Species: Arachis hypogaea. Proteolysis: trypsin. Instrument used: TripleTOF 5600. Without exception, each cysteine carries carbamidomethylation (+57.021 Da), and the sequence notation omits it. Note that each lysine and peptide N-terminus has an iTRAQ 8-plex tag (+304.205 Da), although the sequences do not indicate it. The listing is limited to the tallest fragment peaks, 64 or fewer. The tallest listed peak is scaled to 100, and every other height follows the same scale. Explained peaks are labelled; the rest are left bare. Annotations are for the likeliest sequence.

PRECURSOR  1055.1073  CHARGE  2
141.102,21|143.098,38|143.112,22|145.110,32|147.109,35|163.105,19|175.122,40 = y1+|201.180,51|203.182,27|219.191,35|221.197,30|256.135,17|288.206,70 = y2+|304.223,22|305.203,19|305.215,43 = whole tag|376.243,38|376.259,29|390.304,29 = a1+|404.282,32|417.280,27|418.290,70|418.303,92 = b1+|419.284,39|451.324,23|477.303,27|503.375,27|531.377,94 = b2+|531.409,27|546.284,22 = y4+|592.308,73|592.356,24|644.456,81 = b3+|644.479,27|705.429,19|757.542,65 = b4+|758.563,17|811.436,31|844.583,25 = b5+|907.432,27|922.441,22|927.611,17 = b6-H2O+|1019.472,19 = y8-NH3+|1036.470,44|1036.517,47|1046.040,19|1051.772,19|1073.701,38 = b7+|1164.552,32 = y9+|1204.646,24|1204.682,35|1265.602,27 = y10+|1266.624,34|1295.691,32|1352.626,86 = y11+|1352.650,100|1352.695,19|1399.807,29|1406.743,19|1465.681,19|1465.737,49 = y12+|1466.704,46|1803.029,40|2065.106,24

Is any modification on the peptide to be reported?
No modification to report.

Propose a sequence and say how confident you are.
1. LLIISTQPYTEEEIR [99%]

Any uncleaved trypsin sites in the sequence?
No.

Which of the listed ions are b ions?
b1, b2, b3, b4, b5 and b7.

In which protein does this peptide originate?
RuvB-like helicase (Ahy_B07g088865, A0A444YFM1), residues 351 to 365; the same sequence is also encoded elsewhere (other genes: 1).